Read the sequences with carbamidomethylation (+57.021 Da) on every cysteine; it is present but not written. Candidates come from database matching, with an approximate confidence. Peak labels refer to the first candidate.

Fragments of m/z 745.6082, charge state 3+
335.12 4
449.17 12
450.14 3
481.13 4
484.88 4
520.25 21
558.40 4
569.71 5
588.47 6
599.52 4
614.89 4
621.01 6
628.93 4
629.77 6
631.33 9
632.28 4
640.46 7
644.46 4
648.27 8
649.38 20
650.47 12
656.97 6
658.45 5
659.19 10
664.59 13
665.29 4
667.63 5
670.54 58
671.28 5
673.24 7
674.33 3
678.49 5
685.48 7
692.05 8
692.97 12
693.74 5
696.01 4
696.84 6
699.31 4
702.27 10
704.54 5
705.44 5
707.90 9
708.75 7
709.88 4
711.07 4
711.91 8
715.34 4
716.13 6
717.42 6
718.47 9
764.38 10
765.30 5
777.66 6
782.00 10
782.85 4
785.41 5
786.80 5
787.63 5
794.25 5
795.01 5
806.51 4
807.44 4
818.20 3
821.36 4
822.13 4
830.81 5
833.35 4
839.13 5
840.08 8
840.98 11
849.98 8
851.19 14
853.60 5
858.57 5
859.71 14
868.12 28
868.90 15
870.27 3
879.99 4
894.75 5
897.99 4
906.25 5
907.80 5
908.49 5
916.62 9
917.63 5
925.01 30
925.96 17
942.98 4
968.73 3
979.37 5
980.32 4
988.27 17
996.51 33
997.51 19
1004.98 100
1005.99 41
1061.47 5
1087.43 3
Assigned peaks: 335.12: y2, 449.17: y3, 520.25: y4, 649.38: y5, 764.38: y6, 851.19: y7, 979.37: y8, 782.00: y13++, 868.12: y15++, 925.01: y16++, 1004.98: y17++, 558.40: b5, 673.24: b6, 692.97: b12++, 631.33: y5-H2O, 450.14: y3 M+1, 674.33: b6 M+1, 765.30: y6 M+1
Interpretation: LLCNGDNDCGDQSDEANCR plus a sodium ion in place of a proton (+21.982 Da), site not determined
Probability correct: 90%
From protein: Complement component C8 beta chain (C8B, P07358) | Location: 138-156

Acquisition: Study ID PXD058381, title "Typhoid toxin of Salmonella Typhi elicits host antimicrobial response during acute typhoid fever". The origin of the sample is Homo sapiens. Plasma proteomics of human participants challenged with wild-type toxigenic or toxin-negative Salmonella Typhi, compared with uninfected baseline samples. The study asks which host proteins are released in response to typhoid toxin during bacteraemia. Sample details: material: blood plasma, immunodepleted of 14 abundant proteins. Protease for the digest: trypsin. Instrument and fragmentation method: LTQ Orbitrap Elite, CID. The fragment scans are low resolution (about ±0.5 m/z).